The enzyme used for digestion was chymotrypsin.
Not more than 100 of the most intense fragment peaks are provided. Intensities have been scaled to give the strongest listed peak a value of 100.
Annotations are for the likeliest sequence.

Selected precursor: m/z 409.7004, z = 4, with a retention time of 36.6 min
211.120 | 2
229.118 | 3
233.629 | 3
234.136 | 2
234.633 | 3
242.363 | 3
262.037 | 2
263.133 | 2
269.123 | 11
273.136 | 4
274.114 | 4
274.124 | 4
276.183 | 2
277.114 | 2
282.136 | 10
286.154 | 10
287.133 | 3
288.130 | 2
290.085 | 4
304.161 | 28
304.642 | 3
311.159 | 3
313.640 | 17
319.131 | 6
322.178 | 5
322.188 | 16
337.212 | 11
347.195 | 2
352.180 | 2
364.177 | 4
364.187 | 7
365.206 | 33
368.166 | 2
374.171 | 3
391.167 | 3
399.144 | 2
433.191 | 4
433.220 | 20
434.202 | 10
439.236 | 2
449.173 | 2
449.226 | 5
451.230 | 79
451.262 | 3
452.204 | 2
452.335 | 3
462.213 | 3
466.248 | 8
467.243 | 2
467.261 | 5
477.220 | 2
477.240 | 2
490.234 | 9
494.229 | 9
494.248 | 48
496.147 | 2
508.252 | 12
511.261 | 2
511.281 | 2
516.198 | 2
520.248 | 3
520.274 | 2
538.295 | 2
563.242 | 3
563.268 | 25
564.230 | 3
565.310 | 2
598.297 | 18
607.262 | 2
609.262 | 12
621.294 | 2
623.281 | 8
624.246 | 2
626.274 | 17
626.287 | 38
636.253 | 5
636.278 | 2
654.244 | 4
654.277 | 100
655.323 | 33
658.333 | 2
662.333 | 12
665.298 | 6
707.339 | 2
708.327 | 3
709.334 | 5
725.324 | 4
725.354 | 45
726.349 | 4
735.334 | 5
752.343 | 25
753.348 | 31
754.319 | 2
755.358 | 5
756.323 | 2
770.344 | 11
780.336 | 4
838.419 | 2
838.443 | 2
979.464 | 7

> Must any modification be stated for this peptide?
Yes, the peptide bears carbamidomethylation on C5.

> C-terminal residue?
F (phenylalanine).

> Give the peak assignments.
y2 +RF (322.19), y3 +E (451.23), y4 +F (598.30), y5 +G (655.32), y6 +D (770.34), b3 +RAH (365.21), b4 +E (494.25), b5 +C(+57.02) (654.28), b6 +V (753.35), y3-H2O (433.22), y3-NH3 (434.20), y6-H2O (752.34), b2-NH3 (211.12), b3-H2O (347.20), b4-NH3 (477.22), b5-NH3^2 (319.13), b6-H2O (735.33), b6-H2O^2 (368.17), a3 (337.21), a5 (626.29), a6 (725.35), internal-ID (229.12), internal-ER (286.15)

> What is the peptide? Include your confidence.
RAHEC(+57.02)VIDGFERF (99%)

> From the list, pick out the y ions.
y2, y3, y4, y5 and y6.

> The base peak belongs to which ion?
The ion b5 accounts for m/z 654.277: the first 5 residues (RAHEC), charge 1+.